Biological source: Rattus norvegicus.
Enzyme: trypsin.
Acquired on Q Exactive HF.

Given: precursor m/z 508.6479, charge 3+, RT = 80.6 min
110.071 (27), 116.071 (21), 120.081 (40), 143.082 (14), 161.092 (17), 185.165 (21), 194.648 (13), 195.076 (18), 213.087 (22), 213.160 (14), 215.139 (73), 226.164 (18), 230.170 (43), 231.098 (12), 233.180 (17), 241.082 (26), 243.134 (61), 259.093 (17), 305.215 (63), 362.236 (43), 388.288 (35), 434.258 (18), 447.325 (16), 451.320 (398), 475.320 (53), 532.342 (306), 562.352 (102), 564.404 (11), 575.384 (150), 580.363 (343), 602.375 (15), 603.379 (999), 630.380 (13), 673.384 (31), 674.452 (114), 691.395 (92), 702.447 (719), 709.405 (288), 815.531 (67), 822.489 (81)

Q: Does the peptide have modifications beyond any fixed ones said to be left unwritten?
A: Yes, as follows: a TMTpro tag on the N-terminus and a TMTpro tag on K9.

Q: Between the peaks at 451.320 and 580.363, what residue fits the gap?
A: The step is 129.043; glutamate (E) has residue mass 129.043 and matches it.

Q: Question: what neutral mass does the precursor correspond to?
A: 1522.922 Da, where the mass equals 3 times (m/z − 1.00728).

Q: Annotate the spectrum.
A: y1 +K[TMTpro] (451.320) | y1^2 (226.164) | y2 +E (580.363) | y3 +E (709.405) | y4 +L (822.489) | b1 +[TMTpro]-G (362.236) | b2 +L (475.320) | b3 +G (532.342) | b4 +A (603.379) | b5 +V (702.447) | b6 +L (815.531) | y2-H2O (562.352) | y3-H2O (691.395) | a2 (447.325) | a4 (575.384) | a5 (674.452) | internal-VL-CO (185.165) | internal-VL (213.160) | internal-LE-CO (215.139) | internal-EE-CO (231.098) | internal-EE-H2O (241.082) | internal-LE (243.134) | internal-EE (259.093) | cleaved tag (305.215)

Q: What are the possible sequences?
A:
- [TMTpro]-GLGAVLEEK[TMTpro] 0.99

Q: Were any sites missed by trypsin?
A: No missed sites.

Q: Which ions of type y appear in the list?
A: y1, y2, y3 and y4.

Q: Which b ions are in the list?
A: b1, b2, b3, b4, b5 and b6.

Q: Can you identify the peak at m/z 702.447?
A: m/z 702.447, ion b5, the first 5 residues (GLGAV), charge 1+.